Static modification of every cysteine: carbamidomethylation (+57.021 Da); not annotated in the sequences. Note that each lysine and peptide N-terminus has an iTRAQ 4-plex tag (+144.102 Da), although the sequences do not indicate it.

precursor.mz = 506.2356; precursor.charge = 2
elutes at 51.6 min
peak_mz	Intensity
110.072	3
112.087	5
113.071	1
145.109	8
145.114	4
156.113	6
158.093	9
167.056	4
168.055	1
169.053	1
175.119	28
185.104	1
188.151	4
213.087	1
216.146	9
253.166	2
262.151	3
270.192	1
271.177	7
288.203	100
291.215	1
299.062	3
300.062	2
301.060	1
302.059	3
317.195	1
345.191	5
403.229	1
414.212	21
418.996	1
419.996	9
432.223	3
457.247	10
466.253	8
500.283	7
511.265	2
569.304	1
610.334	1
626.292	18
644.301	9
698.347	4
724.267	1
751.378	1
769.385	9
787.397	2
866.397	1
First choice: AES(ph)PDLR - 99%
Mass error: +1.1 ppm
Bond coverage: 6 of 6
Protein: Pre-mRNA 3'-end-processing factor FIP1 (Fip1l1, Q9D824)
Position in protein: 278-284
Taxon: Mus musculus
Precursor neutral mass: 1010.457 Da
Residues whose order the peaks leave open: none
Marked peaks: 112.087 = imm R-NH3, 145.109 = whole tag, 158.093 = y1-NH3, 175.119 = y1, 188.151 = a1, 213.087 = internal PD, 216.146 = b1, 270.192 = y2-H2O, 271.177 = y2-NH3, 288.203 = y2, 317.195 = a2, 345.191 = b2, 403.229 = y3, 414.212 = b3-H3PO4, 457.247 = precursor-H3PO4²⁺, 500.283 = y4, 511.265 = b4-H3PO4, 569.304 = y5-H3PO4, 626.292 = b5-H3PO4, 698.347 = y6-H3PO4, 724.267 = b5

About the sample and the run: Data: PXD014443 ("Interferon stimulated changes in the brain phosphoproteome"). Organism of origin: Mus musculus. Urea/thiourea lysis, reduction/alkylation, trypsin digestion, 4-plex iTRAQ labelling, phosphopeptide enrichment into single, multi and non-phosphorylated pools, offline HILIC fractionation (10 fractions), DDA on Q Exactive Plus. Sample conditions: material: primary astrocytes; extract: singly phosphorylated peptides; fraction: 2. Protease used: trypsin.